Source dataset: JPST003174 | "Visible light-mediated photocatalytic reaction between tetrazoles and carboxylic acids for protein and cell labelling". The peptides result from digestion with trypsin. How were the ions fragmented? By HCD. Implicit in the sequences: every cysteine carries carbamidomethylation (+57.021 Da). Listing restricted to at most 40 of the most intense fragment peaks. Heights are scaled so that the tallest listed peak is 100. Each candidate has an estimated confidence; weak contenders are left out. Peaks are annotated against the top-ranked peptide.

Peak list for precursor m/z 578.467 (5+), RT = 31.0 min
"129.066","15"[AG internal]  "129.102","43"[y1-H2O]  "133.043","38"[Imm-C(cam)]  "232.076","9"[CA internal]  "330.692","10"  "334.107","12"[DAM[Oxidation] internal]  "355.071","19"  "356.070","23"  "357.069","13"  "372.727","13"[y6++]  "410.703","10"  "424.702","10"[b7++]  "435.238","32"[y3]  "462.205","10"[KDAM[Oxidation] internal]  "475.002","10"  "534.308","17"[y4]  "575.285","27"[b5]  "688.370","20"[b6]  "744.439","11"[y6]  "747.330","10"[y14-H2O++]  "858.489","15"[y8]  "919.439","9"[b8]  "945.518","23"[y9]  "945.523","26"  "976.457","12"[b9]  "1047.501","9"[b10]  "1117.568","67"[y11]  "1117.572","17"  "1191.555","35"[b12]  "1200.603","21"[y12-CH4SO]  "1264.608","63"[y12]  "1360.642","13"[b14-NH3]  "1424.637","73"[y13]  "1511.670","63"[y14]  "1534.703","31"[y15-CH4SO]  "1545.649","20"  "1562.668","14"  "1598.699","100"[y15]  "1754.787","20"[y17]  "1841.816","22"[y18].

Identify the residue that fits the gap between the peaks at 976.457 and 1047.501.
A gap of 71.044 fits alanine (A), residue mass 71.037.

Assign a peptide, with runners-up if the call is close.
IKDAM[Oxidation]ICAGASGVSSCM[Oxidation]GDSGGPLVCKK
Confidence: 0.99
Lower-ranked matches: none

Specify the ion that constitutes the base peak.
The peak at m/z 1598.699 comes from y15, that is, the last 15 residues (SSCMGDSGGPLVCKK), charge 1+.

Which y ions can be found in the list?
y3, y4, y6, y8, y9, y11, y12, y13, y14, y15, y17 and y18.

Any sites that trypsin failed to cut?
missed=2; after K2 and K27.